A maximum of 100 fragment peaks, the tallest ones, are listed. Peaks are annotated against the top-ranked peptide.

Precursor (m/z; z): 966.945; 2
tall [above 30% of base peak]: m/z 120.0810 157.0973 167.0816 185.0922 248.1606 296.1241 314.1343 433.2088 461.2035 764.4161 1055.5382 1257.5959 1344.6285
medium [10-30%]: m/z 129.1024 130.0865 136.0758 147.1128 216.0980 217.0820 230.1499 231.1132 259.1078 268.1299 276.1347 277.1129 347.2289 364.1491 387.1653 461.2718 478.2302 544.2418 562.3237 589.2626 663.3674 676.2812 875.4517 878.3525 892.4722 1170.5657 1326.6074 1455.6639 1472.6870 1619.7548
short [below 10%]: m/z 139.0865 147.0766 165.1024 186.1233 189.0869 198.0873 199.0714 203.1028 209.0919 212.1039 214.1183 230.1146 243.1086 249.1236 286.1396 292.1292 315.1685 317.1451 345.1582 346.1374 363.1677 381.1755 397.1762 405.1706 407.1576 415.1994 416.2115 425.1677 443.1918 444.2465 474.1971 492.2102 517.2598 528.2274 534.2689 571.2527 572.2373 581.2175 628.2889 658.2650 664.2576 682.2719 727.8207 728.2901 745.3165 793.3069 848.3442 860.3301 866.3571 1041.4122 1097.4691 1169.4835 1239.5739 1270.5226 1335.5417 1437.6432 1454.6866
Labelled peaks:
y1: 147.1128
y2: 248.1606
y3: 347.2289
y4: 461.2718
y5: 562.3237
y6: 663.3674
y7: 764.4161
y8: 892.4722
y9: 1055.5382
y10: 1170.5657
y11: 1257.5959
y12: 1344.6285
y13: 1472.6870
y14: 1619.7548
b2: 185.0922
b3: 314.1343
b4: 461.2035
b5: 589.2626
b8: 878.3525
b9: 1041.4122
b10: 1169.4835
b11: 1270.5226
y1-H2O: 129.1024
y1-NH3: 130.0865
y2-H2O: 230.1499
y4-NH3: 444.2465
y8-NH3: 875.4517
y12-H2O: 1326.6074
y13-H2O: 1454.6866
y13-NH3: 1455.6639
b2-H2O: 167.0816
b3-H2O: 296.1241
b4-H2O: 443.1918
b5-H2O: 571.2527
b5-NH3: 572.2373
b7-H2O: 745.3165
a2: 157.0973
a3: 286.1396
a4: 433.2088
internal-NV-CO: 186.1233
internal-SE-CO: 189.0869
internal-QS-H2O: 198.0873
internal-SE-H2O: 199.0714
internal-TT: 203.1028
internal-QT-H2O: 212.1039
internal-NV: 214.1183
internal-QS: 216.0980
internal-SE: 217.0820
internal-QT: 230.1146
internal-FQ: 276.1347
internal-YQ: 292.1292
internal-TNV: 315.1685
internal-TTN: 317.1451
internal-FQS-H2O: 345.1582
internal-SEF-H2O: 346.1374
internal-FQS: 363.1677
internal-SEF: 364.1491
internal-DYQ: 407.1576
internal-TTNV: 416.2115
internal-SEFQ: 492.2102
immonium F: 120.0810
immonium Y: 136.0758
Suggested sequence: PSEFQSSDYQTTTNVTK - very high
PTMs: none | Calculated monoisotopic mass: 1931.8749 Da | Share of listed intensity explained: 82% | Bond coverage: 15 of 16 | Measured neutral mass: 1931.875 Da

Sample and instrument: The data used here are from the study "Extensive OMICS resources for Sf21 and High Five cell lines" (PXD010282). Organisms in this study: Spodoptera frugiperda and Trichoplusia ni. Proteolysis was carried out with trypsin. Peaks come from MaxQuant's processed lists, in which most multiply charged fragments are given as 1+.